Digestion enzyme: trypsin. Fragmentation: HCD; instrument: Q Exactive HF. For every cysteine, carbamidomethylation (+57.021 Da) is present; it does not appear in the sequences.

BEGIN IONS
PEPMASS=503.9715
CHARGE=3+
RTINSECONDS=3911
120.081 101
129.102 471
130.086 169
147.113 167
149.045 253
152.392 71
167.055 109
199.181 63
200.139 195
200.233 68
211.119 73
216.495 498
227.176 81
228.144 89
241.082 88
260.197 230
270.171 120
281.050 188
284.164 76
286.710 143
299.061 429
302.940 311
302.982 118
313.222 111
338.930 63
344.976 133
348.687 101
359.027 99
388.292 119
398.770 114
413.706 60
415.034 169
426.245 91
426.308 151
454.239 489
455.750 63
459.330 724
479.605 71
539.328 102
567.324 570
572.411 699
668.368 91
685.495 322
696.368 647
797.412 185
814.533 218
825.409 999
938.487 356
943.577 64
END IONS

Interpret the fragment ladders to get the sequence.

Precursor neutral mass is 1508.893 Da (m/z 503.9715, charge state 3+).

The y series is read from the C-terminus and starts from water plus a proton (19.018):
y1 147.113: +128.095 = K
y2 260.197: +113.084 = L/I
y3 388.292: +128.095 = K
y4 459.330: +71.038 = A
y5 572.411: +113.081 = L/I
y6 685.495: +113.084 = L/I
y7 814.533: +129.038 = E
y8 943.577: +129.044 = E
Between the last y ion and the whole peptide (MH+): 566.32 = a gap of unknown composition

b series, reading in from the N-terminus, initial value a proton (1.007):
b2 228.144: +227.137 = tentatively A + R, or L/I + N, or Q + V, order unknown
b4 454.239: +226.095 = tentatively E + P, order unknown
b5 567.324: +113.085 = L/I
b6 696.368: +129.044 = E
b7 825.409: +129.041 = E
b8 938.487: +113.078 = L/I

From these steps alone: <227.137><226.095>LEELLAKLK. L stands for leucine or isoleucine, which have the same mass.

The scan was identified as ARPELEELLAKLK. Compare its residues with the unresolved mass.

The gap of 227.137 is AR, calculated 227.138.
The gap of 226.095 is PE, calculated 226.095.
Whole peptide: calculated 1508.893 Da, measured 1508.893.

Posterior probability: 0.99
Peak labels:
147.113  y1
260.197  y2
388.292  y3
459.330  y4
572.411  y5
286.710  y5²⁺
685.495  y6
814.533  y7
943.577  y8
228.144  b2
454.239  b4
567.324  b5
284.164  b5²⁺
696.368  b6
348.687  b6²⁺
825.409  b7
938.487  b8
129.102  y1-H2O
130.086  y1-NH3
398.770  y7-H2O²⁺
211.119  b2-NH3
426.245  a4
539.328  a5
668.368  a6
797.412  a7
199.181  internal LL-CO
200.139  internal AK
227.176  internal LL
313.222  internal LAK
426.308  internal LLAK